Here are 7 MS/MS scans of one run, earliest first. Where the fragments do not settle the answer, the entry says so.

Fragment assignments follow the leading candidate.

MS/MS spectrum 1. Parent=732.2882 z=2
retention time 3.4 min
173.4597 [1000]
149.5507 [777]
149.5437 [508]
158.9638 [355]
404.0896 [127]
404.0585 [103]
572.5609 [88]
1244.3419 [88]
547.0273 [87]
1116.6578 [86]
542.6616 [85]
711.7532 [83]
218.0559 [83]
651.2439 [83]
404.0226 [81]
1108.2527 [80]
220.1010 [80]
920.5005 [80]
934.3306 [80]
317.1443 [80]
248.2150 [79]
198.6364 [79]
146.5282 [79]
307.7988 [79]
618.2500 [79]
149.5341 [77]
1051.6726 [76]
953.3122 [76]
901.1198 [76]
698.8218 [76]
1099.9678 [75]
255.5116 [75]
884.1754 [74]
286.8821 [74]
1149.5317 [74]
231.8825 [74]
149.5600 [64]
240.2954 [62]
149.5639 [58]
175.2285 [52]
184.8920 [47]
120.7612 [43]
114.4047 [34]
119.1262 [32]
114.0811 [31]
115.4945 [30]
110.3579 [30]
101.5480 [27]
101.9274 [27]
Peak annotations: nothing assigned
Best hit: unassigned

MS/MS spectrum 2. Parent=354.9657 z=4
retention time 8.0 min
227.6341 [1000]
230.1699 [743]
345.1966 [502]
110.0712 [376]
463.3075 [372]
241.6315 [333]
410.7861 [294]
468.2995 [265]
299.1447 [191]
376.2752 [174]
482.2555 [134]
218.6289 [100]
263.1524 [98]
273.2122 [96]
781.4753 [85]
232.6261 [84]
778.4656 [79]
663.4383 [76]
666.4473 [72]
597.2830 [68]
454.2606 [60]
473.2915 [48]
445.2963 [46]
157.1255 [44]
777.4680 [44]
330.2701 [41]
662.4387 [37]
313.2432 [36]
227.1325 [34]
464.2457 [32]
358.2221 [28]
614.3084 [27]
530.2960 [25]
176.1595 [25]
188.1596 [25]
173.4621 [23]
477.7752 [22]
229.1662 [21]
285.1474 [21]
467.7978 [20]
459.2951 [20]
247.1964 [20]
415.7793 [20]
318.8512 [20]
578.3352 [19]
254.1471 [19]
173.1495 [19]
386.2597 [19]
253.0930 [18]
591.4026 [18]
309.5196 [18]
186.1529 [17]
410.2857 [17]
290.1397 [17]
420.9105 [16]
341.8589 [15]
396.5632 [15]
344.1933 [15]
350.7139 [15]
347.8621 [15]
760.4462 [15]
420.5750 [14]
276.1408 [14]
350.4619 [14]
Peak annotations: nothing assigned
Best hit: no confident match

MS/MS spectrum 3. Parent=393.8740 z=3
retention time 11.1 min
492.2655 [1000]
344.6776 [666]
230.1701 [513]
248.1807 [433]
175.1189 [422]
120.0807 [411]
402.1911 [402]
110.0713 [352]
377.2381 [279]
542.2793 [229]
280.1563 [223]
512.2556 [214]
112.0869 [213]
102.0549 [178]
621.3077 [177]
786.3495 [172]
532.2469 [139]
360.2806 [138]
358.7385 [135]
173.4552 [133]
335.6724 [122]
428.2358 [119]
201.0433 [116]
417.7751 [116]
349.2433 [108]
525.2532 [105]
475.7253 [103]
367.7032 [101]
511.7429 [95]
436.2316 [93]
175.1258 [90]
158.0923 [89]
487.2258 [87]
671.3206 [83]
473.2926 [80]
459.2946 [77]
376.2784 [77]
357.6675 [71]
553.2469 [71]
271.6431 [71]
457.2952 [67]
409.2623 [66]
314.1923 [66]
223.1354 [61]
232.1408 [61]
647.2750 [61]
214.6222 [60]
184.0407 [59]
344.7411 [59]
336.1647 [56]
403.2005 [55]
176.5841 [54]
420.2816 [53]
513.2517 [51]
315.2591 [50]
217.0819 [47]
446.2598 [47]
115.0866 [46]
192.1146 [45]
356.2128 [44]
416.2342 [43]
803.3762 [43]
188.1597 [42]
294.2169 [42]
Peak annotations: nothing assigned
Best hit: no confident match

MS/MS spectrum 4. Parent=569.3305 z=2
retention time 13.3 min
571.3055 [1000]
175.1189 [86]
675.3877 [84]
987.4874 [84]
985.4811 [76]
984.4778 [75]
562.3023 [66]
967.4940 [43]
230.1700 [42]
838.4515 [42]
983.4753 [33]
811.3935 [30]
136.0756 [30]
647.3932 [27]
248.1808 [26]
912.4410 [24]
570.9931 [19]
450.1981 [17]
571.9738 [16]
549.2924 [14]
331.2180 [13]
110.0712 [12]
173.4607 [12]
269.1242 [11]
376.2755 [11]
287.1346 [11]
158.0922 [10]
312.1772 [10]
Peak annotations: nothing assigned
Best hit: unidentified

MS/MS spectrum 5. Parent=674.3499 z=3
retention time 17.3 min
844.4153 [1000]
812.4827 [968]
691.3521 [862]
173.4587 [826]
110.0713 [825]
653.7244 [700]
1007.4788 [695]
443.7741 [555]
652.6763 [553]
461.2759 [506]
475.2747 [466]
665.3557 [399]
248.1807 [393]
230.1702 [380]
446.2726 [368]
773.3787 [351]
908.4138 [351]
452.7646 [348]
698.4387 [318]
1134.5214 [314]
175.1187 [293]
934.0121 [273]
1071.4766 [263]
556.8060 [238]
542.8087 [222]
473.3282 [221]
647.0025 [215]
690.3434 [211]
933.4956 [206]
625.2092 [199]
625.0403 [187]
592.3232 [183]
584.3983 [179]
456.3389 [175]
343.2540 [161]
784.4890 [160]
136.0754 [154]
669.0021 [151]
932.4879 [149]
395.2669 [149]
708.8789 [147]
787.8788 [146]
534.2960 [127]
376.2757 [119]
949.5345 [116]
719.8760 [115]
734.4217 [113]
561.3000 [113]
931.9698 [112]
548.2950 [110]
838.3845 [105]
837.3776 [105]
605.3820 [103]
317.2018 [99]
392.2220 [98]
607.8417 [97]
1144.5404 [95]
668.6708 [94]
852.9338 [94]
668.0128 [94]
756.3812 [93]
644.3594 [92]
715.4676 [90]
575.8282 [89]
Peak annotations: nothing assigned
Best hit: none found

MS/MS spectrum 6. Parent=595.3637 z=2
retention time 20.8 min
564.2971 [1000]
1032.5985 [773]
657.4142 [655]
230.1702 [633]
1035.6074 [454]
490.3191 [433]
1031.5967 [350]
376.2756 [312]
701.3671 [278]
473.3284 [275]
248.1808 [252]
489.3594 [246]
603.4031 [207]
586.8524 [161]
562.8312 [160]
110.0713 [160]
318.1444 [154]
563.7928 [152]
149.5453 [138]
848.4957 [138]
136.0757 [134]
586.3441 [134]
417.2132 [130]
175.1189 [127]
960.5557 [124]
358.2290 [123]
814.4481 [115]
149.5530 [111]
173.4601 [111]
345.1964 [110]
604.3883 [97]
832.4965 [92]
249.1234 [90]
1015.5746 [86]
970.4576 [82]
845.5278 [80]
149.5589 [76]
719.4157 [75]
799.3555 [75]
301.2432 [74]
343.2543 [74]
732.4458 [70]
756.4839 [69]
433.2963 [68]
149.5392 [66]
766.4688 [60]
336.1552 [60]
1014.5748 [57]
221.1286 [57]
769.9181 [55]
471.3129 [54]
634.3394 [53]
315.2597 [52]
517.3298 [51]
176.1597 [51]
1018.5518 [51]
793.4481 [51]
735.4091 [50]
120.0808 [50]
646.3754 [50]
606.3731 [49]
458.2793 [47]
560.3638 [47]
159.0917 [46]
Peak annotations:
  230.1702 intact tag
  345.1964 b1
  376.2756 y1
  433.2963 y2
  458.2793 b2
  586.8524 prec-NH3++
  603.4031 y4
  732.4458 y5
  814.4481 b6
  845.5278 y6
Best hit: [+229.1629]-DLEGIGK[+229.1629] 0.55

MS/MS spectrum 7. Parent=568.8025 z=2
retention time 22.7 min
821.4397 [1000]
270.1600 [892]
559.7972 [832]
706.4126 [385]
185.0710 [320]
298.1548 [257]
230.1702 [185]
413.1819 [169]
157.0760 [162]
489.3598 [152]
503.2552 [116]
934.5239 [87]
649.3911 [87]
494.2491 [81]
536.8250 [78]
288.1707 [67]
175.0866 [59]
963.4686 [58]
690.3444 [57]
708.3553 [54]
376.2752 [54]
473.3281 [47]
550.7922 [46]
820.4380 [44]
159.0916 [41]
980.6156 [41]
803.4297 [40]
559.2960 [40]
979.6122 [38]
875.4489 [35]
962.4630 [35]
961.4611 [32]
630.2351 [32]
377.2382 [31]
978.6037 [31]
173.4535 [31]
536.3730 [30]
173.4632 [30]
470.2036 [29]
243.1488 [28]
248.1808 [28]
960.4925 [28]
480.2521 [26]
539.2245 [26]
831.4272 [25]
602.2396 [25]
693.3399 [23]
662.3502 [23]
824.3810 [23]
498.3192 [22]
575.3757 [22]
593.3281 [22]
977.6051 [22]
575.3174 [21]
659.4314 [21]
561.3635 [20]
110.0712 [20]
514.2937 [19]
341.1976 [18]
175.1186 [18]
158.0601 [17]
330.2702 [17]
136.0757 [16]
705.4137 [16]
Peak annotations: nothing assigned
Best hit: unknown

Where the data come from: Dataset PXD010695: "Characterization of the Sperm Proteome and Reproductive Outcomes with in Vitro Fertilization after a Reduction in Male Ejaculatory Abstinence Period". In terms of species, the sample is from Homo sapiens. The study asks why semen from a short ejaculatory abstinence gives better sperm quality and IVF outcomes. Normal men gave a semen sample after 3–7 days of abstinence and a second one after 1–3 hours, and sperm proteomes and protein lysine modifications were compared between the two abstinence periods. Conditions of this sample: material: sperm from semen; clinical group: normal. Protein cleavage by trypsin. These are HCD spectra acquired on Orbitrap Fusion.